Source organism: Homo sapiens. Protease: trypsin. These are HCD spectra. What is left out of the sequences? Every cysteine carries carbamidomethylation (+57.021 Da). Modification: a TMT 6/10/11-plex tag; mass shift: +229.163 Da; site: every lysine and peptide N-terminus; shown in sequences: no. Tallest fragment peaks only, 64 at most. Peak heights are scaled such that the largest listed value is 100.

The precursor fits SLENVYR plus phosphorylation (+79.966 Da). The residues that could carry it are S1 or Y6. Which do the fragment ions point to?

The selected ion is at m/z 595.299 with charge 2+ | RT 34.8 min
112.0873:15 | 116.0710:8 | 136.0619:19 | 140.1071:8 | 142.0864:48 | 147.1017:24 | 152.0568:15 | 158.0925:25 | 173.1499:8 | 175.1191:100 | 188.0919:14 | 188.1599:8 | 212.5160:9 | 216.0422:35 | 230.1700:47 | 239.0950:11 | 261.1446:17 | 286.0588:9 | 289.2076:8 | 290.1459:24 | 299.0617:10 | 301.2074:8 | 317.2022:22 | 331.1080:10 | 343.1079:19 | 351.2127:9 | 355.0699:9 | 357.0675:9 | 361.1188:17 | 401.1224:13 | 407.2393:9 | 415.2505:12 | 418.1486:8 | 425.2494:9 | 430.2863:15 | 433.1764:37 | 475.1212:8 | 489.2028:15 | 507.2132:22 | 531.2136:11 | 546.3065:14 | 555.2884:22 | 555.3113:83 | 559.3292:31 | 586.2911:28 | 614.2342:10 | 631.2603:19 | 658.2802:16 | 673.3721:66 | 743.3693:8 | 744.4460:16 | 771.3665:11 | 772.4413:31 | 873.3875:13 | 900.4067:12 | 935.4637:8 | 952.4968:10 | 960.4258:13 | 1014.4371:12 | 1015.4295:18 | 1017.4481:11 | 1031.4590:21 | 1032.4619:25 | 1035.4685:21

Localized to Y6: SLENVY[+79.9663]R. ion(s): b3 at 559.3292, b4 at 673.3721 and b5 at 772.4413 | fits: Y6 | does not fit: S1.

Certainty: 99%
Identified fragments: 112.0873 imm. R-NH3; 158.0925 y1-NH3; 175.1191 y1; 216.0422 imm. Y(ph); 230.1700 intact tag; 289.2076 a1; 317.2022 b1; 401.1224 y2-NH3; 418.1486 y2; 430.2863 b2; 546.3065 prec-H3PO4(2+); 559.3292 b3; 586.2911 prec-H2O(2+); 614.2342 y4-NH3; 631.2603 y4; 673.3721 b4; 744.4460 a5; 772.4413 b5; 873.3875 y6